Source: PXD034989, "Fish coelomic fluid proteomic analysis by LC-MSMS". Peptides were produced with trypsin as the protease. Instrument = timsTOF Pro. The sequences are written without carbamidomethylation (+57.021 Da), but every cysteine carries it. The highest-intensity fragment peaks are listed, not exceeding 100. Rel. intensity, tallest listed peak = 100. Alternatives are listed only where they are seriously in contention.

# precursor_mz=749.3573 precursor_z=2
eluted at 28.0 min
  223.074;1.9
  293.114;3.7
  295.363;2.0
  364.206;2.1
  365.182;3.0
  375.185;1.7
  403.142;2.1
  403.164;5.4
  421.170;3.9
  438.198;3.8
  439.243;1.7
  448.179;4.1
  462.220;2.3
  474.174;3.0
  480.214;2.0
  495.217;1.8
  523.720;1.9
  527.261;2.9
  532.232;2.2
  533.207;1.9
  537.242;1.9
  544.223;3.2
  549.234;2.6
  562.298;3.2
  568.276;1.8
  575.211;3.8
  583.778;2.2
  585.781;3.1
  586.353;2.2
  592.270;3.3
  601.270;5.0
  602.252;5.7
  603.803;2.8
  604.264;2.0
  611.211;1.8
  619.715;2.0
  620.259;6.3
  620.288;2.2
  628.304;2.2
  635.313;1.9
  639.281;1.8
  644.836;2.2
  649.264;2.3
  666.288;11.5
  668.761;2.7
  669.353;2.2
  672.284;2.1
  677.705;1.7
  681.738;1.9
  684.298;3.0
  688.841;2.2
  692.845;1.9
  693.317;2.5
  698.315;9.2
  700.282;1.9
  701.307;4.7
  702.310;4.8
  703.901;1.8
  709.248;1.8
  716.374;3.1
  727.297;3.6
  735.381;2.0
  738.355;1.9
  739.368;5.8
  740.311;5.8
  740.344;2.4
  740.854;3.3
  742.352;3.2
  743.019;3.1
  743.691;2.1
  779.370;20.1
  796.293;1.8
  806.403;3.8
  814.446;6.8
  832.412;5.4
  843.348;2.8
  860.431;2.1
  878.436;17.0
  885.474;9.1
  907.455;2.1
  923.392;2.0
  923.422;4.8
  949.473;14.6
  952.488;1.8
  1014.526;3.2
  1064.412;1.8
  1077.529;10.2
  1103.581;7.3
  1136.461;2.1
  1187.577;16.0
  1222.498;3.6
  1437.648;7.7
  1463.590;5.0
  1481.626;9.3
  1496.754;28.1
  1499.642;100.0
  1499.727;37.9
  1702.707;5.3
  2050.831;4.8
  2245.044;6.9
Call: EYQQAVLEM[Oxidation]SQR [0.99]
PTMs: oxidation on M9
Chemical formula: C62H100N18O23S
Theoretical neutral mass: 1496.6929 Da
Bonds covered: 7 of 11
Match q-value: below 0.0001
Measured neutral mass: 1496.700 Da
Peak labels:
mz,ion
537.242,y4
666.288,y5
779.370,y6
878.436,y7
949.473,y8
1077.529,y9
293.114,b2
421.170,b3
549.234,b4
620.259,b5
832.412,b7
649.264,y5-NH3
860.431,y7-H2O
885.474,y8-CH4SO
1187.577,y10-H2O
403.164,b3-H2O
602.252,b5-H2O
702.310,b6-NH3
592.270,a5
740.344,p-H2O(2+)